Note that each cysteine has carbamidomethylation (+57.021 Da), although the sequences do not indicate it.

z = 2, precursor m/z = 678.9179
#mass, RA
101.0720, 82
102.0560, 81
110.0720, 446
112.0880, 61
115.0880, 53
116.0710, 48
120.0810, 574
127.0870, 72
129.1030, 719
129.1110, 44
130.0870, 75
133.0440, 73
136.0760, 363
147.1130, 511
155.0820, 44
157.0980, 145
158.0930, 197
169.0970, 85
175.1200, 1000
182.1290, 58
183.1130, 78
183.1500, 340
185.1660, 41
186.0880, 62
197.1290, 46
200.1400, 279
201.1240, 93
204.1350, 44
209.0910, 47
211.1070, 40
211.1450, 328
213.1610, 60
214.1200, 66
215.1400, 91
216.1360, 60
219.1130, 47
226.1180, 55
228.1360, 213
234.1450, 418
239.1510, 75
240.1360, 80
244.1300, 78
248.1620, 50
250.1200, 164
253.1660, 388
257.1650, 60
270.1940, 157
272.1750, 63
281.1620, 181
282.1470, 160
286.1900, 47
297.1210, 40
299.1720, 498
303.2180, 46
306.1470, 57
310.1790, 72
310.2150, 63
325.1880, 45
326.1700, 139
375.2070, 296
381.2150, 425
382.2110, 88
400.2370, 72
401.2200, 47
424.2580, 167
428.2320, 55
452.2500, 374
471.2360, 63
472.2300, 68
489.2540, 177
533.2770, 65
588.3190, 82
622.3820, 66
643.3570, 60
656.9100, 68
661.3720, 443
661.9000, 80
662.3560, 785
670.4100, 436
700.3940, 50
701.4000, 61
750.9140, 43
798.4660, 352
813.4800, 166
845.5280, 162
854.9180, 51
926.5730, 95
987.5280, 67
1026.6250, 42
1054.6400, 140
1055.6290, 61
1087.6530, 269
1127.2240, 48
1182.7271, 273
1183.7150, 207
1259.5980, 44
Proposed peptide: IRELTSLIQKR [99%]
Modifications: none
Formula: C59H109N19O17
Matched intensity: 24%
Bonds covered: 7 of 10
From protein: 40S ribosomal protein S3 (crp-10, Q7RV52)
Residues: 69-79
Taxon: Neurospora crassa
Labelled peaks:
mz,ion
175.1200,y1
303.2180,y2
845.5280,y7
1087.6530,y9
622.3820,y10++
270.1940,b2
813.4800,b7
926.5730,b8
1054.6400,b9
1182.7271,b10
158.0930,y1-NH3
286.1900,y2-NH3
253.1660,b2-NH3
382.2110,b3-NH3
670.4100,precursor-NH3++
101.0720,imm. Q
102.0560,imm. E
112.0880,imm. R-NH3

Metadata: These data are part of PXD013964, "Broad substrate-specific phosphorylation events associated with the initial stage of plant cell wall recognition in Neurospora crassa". Source species: Neurospora crassa. Experimental condition: strain: FGSC 2489; genotype: wild type; medium: Vogel's salts, pre-grown on 2% sucrose; treatment: D-xylose; dose: 2 mM; time: 2 minute. The sample was digested using trypsin. Spectra from Q Exactive.